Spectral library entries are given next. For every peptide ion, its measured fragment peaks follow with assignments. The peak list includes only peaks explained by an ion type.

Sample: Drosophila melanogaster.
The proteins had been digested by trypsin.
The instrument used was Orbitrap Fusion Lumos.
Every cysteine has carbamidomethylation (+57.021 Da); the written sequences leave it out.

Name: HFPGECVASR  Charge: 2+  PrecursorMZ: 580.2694
110.070	4	imm(H)
175.118	2	y1
257.138	19	a2
285.133	26	b2
571.751	2	p-NH3²⁺
592.283	2	y5
778.342	3	y7
858.377	1	y8-NH3
875.398	100	y8
1022.474	11	y9
Probability: 99%

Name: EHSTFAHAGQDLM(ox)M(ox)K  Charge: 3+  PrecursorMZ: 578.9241
147.112	14	y1
249.097	35	b2-H2O
267.108	36	b2
336.130	9	b3-H2O
354.141	5	b3
405.678	12	b7²⁺
419.176	4	y7-NH3²⁺
441.185	9	y3
490.267	7	y4-CH4SO
531.740	12	y9²⁺
535.258	7	y10-CH4SO²⁺
554.266	10	y4
567.249	13	y10²⁺
573.253	2	p-NH3³⁺
584.237	9	b5-H2O
591.250	7	b11²⁺
640.801	5	y11²⁺
655.286	11	b6-H2O
669.300	8	y5
673.292	23	b6
691.315	12	y12²⁺
790.374	20	y7-CH4SO
792.337	41	b7-H2O
854.377	24	y7
925.401	21	y8
998.474	14	y9-CH4SO
1163.485	36	b11-H2O
1404.653	100	y13-CH4SO
1468.645	98	y13
1541.709	36	y14-CH4SO
1605.712	29	y14
Probability: 99%